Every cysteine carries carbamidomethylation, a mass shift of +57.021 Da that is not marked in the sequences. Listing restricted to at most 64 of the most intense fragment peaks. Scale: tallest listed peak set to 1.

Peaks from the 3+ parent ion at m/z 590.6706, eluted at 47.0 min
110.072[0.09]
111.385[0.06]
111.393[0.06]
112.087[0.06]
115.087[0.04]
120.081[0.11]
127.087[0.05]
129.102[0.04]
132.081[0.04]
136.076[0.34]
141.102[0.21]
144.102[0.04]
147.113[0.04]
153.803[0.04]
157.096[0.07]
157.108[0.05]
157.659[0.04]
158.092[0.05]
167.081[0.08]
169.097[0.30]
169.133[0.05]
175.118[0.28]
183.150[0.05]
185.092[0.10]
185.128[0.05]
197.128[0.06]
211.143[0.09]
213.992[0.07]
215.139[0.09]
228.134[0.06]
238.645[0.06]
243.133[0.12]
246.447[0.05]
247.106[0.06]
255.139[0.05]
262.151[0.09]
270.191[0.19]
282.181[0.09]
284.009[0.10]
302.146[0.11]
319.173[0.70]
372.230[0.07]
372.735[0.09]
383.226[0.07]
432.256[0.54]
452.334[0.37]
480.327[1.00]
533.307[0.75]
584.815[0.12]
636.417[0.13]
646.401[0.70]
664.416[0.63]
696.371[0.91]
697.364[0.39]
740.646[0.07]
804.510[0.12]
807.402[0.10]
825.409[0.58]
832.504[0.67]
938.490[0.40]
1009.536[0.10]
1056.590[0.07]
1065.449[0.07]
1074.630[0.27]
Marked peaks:
- y1, 175.12
- y2, 262.15
- y3, 319.17
- y4, 432.26
- y5, 533.31
- y6, 696.37
- y7, 825.41
- y8, 938.49
- y9, 1009.54
- b2, 270.19
- b4, 480.33
- b6, 664.42
- b8, 832.50
- b10, 1074.63
- y1-H2O, 157.11
- y1-NH3, 158.09
- y3-NH3, 302.15
- y7-H2O, 807.40
- b2-NH3++, 127.09
- b6-H2O, 646.40
- b7-H2O++, 372.23
- a4, 452.33
- a6, 636.42
- a8, 804.51
- int. PA-CO, 141.10
- int. PS-CO, 157.10
- int. PS-H2O, 167.08
- int. PA, 169.10
- int. LP-CO, 183.15
- int. PS, 185.09
- int. AL, 185.13
- int. TL-H2O, 197.13
- int. LP, 211.14
- int. TL, 215.14
- int. LE, 243.13
- int. PAL, 282.18
- immonium R-NH3, 112.09
- immonium Y, 136.08
Suggested sequence: RLPLPSPALEYTLGSR
How sure: confident, 99%
Modified residues: none
Molecular formula: C80H132N22O23
Precursor error: +3.6 ppm
Bond coverage: 12 of 15
Protein match: Interferon regulatory factor 2-binding protein 1 (IRF2BP1, Q8IU81)
Protein positions: 120-135

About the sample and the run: Source organism: Homo sapiens. Method used for fragmentation: HCD.